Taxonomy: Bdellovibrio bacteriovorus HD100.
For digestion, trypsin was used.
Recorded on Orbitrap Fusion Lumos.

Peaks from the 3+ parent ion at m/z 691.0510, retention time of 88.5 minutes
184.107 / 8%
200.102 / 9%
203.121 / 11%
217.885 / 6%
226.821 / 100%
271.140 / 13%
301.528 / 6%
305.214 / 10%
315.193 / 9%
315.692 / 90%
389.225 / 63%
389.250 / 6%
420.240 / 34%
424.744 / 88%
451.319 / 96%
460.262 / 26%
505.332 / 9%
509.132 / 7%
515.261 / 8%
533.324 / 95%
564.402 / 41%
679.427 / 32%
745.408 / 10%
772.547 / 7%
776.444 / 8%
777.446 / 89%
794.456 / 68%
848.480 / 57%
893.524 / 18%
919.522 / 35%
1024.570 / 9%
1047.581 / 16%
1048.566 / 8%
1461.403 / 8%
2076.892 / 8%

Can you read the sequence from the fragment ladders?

Precursor: m/z 691.0510; charge: 3+; neutral mass: 2070.131 Da.

y series, read from the C-terminus, starting from water plus a proton (19.018):
y1 451.319: +432.301 = K(+304.21)
y2 564.402: +113.083 = L/I
y3 679.427: +115.025 = D
y4 794.456: +115.029 = D
y5 893.524: +99.068 = V
y6 1024.570: +131.046 = M
Whole peptide (MH+) minus the last y ion: 1046.57 = a gap of unknown composition

b-ion series, N-terminus onward, starting at 1.007 (a proton):
b1 420.240: +419.233 = D with the terminal +304.21
b2 533.324: +113.084 = L/I
b4 777.446: +244.122 = a gap consistent with F + P, or L/I + M
b5 848.480: +71.034 = A
b6 919.522: +71.042 = A
b7 1047.581: +128.059 = Q

Partial sequence: [+304.2071]-DL<gap 244.122>AAQMVDDLK[+304.2071]. I and L are not distinguished.

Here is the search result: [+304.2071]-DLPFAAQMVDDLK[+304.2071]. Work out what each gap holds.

PF weighs 244.121, for the gap of 244.122.
Its calculated mass is 2070.132 Da, and the precursor gives 2070.131.

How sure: 99%
Explained peaks:
y1	451.319
y2	564.402
y3	679.427
y4	794.456
y5	893.524
y6	1024.570
b1	420.240
b2	533.324
b4	777.446
b5	848.480
b6	919.522
b7	1047.581
y4-H2O	776.444
a2	505.332
int(AQ)	200.102
int(AAQ)	271.140
int(PFAAQ)	515.261
cleaved tag	305.214